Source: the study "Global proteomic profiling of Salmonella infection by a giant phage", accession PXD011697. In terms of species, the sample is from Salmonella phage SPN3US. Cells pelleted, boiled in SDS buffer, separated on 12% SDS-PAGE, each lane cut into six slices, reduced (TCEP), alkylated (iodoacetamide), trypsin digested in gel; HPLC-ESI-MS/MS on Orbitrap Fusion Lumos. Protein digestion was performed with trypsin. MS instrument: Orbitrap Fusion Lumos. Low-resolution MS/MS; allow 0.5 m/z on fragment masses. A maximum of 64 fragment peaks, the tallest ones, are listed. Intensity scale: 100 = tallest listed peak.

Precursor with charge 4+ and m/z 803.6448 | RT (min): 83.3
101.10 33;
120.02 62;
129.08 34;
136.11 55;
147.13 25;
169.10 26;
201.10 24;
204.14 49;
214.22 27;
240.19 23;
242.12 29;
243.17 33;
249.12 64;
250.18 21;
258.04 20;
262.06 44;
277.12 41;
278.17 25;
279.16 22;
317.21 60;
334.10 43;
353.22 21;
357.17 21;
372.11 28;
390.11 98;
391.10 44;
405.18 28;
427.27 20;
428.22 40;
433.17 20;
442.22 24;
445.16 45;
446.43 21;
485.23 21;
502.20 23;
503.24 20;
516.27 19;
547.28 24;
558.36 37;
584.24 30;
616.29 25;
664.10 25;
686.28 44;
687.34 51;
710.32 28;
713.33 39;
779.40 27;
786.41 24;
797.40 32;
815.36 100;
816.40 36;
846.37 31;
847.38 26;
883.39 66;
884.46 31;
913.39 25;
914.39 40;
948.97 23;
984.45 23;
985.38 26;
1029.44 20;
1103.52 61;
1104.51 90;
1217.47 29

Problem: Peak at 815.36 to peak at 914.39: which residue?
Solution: A gap of 99.03 fits valine (V), residue mass 99.07.

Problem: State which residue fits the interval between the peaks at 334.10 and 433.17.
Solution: The separation is 99.07, consistent with valine (V) at residue mass 99.07.

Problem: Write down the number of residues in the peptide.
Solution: 30 amino acid residues.

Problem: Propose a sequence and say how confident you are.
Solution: {"IYGVNYSISSAC[Carbamidomethyl]ATSAHC[Carbamidomethyl]IGNAVEQIQLGK": "confident, 99%"}

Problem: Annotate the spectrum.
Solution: {"y1-H2O": 129.08, "imm. Y": 136.11, "y1": 147.13, "y2": 204.14, "a2": 249.12, "b2": 277.12, "y3": 317.21, "b3": 334.10, "a4": 405.18, "y4-H2O": 427.27, "b4": 433.17, "y4": 445.16, "b5": 547.28, "y5": 558.36, "y6": 686.28, "b6": 710.32, "b7": 797.40, "y7": 815.36, "y7 M+1": 816.40, "y17 2+": 913.39, "y8": 914.39, "y18 2+": 948.97, "y9": 985.38, "y19 2+": 1029.44}

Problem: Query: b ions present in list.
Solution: b2, b3, b4, b5, b6 and b7.

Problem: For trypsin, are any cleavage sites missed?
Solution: No missed cleavages.